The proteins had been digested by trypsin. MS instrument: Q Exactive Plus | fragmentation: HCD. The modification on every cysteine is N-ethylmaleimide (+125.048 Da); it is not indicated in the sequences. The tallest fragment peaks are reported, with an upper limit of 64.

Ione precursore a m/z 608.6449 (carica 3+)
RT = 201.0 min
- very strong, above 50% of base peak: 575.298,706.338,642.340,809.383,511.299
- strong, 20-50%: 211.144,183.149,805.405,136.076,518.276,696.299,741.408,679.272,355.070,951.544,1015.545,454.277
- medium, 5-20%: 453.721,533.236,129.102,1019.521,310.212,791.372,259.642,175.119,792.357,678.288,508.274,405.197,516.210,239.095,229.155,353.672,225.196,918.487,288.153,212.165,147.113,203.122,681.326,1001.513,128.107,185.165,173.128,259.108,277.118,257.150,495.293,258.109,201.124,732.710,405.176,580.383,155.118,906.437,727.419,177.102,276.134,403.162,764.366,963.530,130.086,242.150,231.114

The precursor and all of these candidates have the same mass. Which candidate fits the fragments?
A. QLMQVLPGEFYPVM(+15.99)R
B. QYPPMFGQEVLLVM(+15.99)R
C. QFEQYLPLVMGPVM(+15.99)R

The answer is C. Matched b and y ions per candidate: 5 for A, 1 for B and 18 for C.

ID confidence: 0.99
Fragment ions: 136.076 -> immonium Y; 175.119 -> y1; 183.149 -> int. LP-28; 203.122 -> int. VM-28; 211.144 -> int. LP; 231.114 -> int. VM; 258.109 -> int. EQ; 259.108 -> b2-17; 259.642 -> y4^2+; 276.134 -> b2; 277.118 -> int. FE; 288.153 -> y5^2+; 310.212 -> int. PLV; 353.672 -> y6^2+; 405.176 -> b3; 454.277 -> y4-64; 508.274 -> y9^2+; 511.299 -> y5-64; 516.210 -> b4-17; 518.276 -> y4; 533.236 -> b4; 575.298 -> y5; 642.340 -> y6-64; 678.288 -> b5-18; 679.272 -> b5-17; 696.299 -> b5; 706.338 -> y6; 741.408 -> y7-64; 791.372 -> b6-18; 792.357 -> b6-17; 805.405 -> y7; 809.383 -> b6; 906.437 -> b7; 918.487 -> y8; 951.544 -> y9-64; 1001.513 -> b8-18; 1015.545 -> y9; 1019.521 -> b8